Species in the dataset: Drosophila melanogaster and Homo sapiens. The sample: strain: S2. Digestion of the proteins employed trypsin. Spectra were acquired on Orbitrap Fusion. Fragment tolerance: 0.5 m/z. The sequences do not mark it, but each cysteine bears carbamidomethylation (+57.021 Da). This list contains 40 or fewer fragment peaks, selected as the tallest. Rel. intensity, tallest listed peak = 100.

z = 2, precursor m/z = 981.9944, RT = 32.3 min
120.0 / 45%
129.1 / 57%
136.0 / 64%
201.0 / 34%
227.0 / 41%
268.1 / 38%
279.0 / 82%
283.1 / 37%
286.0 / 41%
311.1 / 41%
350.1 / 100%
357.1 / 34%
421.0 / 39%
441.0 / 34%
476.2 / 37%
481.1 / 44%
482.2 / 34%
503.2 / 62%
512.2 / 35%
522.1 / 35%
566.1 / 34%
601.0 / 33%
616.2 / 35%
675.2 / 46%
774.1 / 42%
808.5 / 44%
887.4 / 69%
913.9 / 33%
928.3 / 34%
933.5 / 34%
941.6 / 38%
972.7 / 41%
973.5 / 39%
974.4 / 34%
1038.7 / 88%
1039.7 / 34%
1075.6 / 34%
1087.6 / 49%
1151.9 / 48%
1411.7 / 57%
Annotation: 503.2 y(5), 675.2 y(7), 887.4 y(9), 1087.6 y(11), 601.0 y(12) 2+, 1411.7 y(14), 279.0 b(2), 350.1 b(3), 481.1 b(4), 972.7 parent-H2O 2+
Interpretation: MM(+15.99)AMAPNLTVLVGDTVGAR [tentative]; else M(+15.99)MAMAPNLTVLVGDTVGAR [tentative]
The fragments leave the site open.
Neutral mass: 1961.974 Da